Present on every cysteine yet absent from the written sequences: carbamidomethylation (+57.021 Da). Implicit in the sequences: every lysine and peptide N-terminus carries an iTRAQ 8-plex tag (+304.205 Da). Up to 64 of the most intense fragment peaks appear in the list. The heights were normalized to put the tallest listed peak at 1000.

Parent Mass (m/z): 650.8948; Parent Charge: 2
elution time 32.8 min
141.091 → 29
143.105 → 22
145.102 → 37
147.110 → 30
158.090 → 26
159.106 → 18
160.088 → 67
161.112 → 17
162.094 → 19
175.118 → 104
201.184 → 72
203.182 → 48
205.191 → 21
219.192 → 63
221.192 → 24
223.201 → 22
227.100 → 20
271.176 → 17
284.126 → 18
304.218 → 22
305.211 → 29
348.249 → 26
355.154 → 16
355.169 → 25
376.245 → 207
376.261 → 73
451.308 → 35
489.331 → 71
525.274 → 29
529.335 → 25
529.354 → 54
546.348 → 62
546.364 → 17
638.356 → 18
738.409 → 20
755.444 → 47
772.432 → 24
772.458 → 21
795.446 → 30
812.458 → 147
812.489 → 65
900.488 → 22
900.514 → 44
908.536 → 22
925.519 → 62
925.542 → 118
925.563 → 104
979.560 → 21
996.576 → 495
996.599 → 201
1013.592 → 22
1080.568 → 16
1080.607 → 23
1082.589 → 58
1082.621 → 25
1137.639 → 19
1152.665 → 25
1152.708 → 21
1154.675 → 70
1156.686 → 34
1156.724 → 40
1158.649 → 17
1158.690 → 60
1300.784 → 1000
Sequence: ALGPEQLLR
Est. probability: 99%
Mass error: -5.1 ppm | Share of listed intensity explained: 60% | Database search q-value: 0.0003 | Protein: Guanine nucleotide-binding protein-like 1 (Gnl1, P36916) | Position in protein: 284-292
What each peak is: y1-NH3 158.090 | y1 175.118 | y2-NH3 271.176 | tag ion 305.211 | a1 348.249 | b1 376.245 | b2 489.331 | y4 529.354 | b3 546.348 | y6-NH3 738.409 | y6 755.444 | b5 772.458 | y7-NH3 795.446 | y7 812.458 | b6 900.514 | y8-NH3 908.536 | y8 925.542 | b7-NH3 996.576 | b7 1013.592 | prec 1300.784

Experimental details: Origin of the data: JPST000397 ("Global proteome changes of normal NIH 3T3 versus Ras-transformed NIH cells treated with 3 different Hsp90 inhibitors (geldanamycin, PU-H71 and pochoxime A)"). The sample originates from Mus musculus. An isogenic pair of normal and Ras-transformed NIH-3T3 mouse fibroblasts was used to test how three chemically different Hsp90 inhibitors (geldanamycin, PU-H71, pochoxime A) change the proteome, and whether transformed cells are more sensitive. Cells were treated at IC25 doses or with DMSO for 24 h, and the eight conditions were multiplexed with iTRAQ 8-plex in three biological experiments, each fractionated before LC-MS/MS. Sample details: material: cultured fibroblast cells; time: 24 h treatment; medium: DMEM with 10% fetal bovine serum; mixed in run: normal NIH-3T3 and Ras-transformed NIH-3T3 cells treated with vehicle (DMSO), geldanamycin, PU-H71 or pochoxime A. Protease used: trypsin. Data acquired on TripleTOF 5600.